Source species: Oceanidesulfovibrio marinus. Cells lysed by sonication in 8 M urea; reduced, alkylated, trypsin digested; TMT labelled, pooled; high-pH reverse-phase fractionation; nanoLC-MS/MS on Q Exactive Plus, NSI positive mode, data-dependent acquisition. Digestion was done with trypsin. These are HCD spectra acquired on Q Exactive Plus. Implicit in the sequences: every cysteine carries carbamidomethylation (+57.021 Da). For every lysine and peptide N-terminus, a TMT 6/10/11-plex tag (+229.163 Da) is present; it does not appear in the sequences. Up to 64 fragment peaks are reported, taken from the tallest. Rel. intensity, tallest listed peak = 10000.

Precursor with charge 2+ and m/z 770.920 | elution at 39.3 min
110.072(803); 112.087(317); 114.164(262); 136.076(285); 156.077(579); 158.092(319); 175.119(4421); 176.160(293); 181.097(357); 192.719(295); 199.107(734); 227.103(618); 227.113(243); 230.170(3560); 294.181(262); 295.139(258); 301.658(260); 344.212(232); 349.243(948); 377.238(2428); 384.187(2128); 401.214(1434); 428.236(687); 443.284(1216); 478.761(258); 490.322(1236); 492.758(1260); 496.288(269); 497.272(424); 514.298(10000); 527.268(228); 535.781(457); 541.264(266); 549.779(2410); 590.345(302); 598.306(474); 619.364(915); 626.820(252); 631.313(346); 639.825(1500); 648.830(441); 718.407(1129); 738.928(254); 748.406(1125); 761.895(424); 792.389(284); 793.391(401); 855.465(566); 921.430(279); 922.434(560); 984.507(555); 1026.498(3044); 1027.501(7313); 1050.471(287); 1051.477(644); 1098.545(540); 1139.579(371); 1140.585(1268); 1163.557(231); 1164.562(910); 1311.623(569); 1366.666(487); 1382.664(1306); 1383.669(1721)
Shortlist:
- NVFQHENPTLL: very high, 99%
Elemental formula: C67[13C]4H110N17[15N]O20 | Calculated monoisotopic mass: 1539.8248 Da | Matched intensity: 23% | Source protein: 2-amino-3,7-dideoxy-D-threo-hept-6-ulosonate synthase (DQK91_05055, A0A6P1ZNY8) | Order not shown by the fragments: none
Fragment ions:
110.072(803) = immonium H; 112.087(317) = n/a; 114.164(262) = n/a; 136.076(285) = n/a; 156.077(579) = n/a; 158.092(319) = n/a; 175.119(4421) = n/a; 176.160(293) = n/a; 181.097(357) = n/a; 192.719(295) = n/a; 199.107(734) = n/a; 227.103(618) = n/a; 227.113(243) = n/a; 230.170(3560) = tag ion; 294.181(262) = n/a; 295.139(258) = n/a; 301.658(260) = n/a; 344.212(232) = b(1)+; 349.243(948) = n/a; 377.238(2428) = n/a; 384.187(2128) = n/a; 401.214(1434) = n/a; 428.236(687) = b(5)++; 443.284(1216) = b(2)+; 478.761(258) = n/a; 490.322(1236) = n/a; 492.758(1260) = b(6)++; 496.288(269) = n/a; 497.272(424) = n/a; 514.298(10000) = n/a; 527.268(228) = n/a; 535.781(457) = n/a; 541.264(266) = b(7)-NH3++; 549.779(2410) = b(7)++; 590.345(302) = b(3)+; 598.306(474) = b(8)++; 619.364(915) = n/a; 626.820(252) = n/a; 631.313(346) = n/a; 639.825(1500) = b(9)-H2O++; 648.830(441) = b(9)++; 718.407(1129) = b(4)+; 738.928(254) = n/a; 748.406(1125) = n/a; 761.895(424) = n/a; 792.389(284) = n/a; 793.391(401) = n/a; 855.465(566) = b(5)+; 921.430(279) = n/a; 922.434(560) = n/a; 984.507(555) = b(6)+; 1026.498(3044) = n/a; 1027.501(7313) = n/a; 1050.471(287) = n/a; 1051.477(644) = n/a; 1098.545(540) = b(7)+; 1139.579(371) = n/a; 1140.585(1268) = n/a; 1163.557(231) = n/a; 1164.562(910) = n/a; 1311.623(569) = n/a; 1366.666(487) = n/a; 1382.664(1306) = n/a; 1383.669(1721) = n/a